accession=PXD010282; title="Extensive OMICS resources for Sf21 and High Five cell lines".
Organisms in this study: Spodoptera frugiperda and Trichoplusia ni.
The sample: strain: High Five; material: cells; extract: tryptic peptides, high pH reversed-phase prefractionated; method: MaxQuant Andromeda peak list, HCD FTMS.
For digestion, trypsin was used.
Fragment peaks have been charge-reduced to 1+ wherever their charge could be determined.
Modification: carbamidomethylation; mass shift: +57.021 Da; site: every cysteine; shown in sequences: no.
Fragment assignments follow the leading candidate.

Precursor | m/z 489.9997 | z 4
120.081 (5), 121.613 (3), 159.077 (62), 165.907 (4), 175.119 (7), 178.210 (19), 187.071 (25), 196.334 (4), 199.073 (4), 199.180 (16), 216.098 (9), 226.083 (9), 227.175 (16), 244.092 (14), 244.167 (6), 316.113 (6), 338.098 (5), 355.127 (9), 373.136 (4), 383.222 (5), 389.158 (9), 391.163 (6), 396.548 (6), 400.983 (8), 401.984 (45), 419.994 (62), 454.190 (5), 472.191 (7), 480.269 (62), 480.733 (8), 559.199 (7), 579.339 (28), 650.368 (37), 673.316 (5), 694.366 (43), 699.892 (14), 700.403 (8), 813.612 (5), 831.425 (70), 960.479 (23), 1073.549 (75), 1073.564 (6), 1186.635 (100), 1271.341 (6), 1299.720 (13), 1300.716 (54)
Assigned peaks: 175.12 = y1; 383.22 = y3; 480.27 = y4; 579.34 = y5; 694.37 = y6; 831.43 = y7; 960.48 = y8; 480.73 = y8++; 1073.55 = y9; 1186.64 = y10; 1299.72 = y11; 650.37 = y11++; 699.89 = y12++; 187.07 = b2; 316.11 = b3; 559.20 = b5; 159.08 = a2; 199.18 = internal IL-CO; 216.10 = internal EN-CO; 226.08 = internal EN-H2O; 227.18 = internal IL; 244.09 = internal EN; 355.13 = internal ENE-H2O; 373.14 = internal ENE
Peptide candidates: {"DAENEVILLEHDVPHAR": "high"}
Mods: none; Precursor error: -0.2 ppm; Bonds covered: 13 of 16; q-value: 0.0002; Source protein: Protein DIS3 homolog (LOC113500872, A0A7E5WAB7); Location: 424-440; Observed mass: 1955.970 Da; Residues the ladder does not order: D1-A2, N4-E5, H15-A16